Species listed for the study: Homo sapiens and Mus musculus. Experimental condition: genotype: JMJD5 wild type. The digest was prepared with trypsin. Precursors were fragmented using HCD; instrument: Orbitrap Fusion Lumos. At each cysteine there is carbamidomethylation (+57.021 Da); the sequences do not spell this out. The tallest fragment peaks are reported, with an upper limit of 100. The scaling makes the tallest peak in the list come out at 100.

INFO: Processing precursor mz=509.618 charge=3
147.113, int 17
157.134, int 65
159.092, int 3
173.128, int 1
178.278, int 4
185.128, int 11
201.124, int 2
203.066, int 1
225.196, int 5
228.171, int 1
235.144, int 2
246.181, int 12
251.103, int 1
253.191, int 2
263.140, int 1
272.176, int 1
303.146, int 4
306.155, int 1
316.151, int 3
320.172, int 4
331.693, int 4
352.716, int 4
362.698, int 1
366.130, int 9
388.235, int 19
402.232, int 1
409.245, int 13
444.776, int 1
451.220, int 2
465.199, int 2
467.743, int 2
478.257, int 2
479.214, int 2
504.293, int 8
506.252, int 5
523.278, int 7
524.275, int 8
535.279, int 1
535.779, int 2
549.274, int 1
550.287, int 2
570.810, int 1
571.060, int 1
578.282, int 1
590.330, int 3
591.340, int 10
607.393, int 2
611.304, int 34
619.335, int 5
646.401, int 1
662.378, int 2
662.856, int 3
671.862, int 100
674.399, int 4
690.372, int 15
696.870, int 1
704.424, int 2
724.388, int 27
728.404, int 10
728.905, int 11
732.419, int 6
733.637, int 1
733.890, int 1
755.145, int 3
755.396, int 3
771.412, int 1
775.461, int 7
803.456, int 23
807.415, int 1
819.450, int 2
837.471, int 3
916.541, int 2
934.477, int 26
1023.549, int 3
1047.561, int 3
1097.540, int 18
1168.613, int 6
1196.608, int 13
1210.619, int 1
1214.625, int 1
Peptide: AIYRWLLSDYVK 0.99
Chemical formula: C74H111N17O18; Theoretical neutral mass: 1525.8293 Da; Share of listed intensity explained: 70%; Cleavages seen: 11 of 11; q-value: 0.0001; Order taken from the database: none
Annotated peaks:
y10²⁺ 671.862
a2 157.134
y5 611.304
y6 724.388
b6 803.456
y1 147.113
b5 690.372
y3 409.245
y2 246.181
b2 185.128
y11²⁺ M+1 728.905
y11²⁺ 728.404
internal SDY 366.130
y4 524.275
b4 504.293
a6 775.461
internal YRW 506.252
internal IYRW 619.335
internal YR 320.172
y8 1023.549
y7 837.471
immonium W 159.092
y10-H2O²⁺ 662.856
y9²⁺ 590.330
internal LSD 316.151
internal SDYV 465.199
internal LSDY 479.214
b7 916.541
internal YV-CO 235.144
a5 662.378
internal LS 201.124
b6²⁺ 402.232
y2-H2O 228.171
y6²⁺ 362.698
internal SD 203.066
internal YV 263.140
y5²⁺ 306.155
internal LS-CO 173.128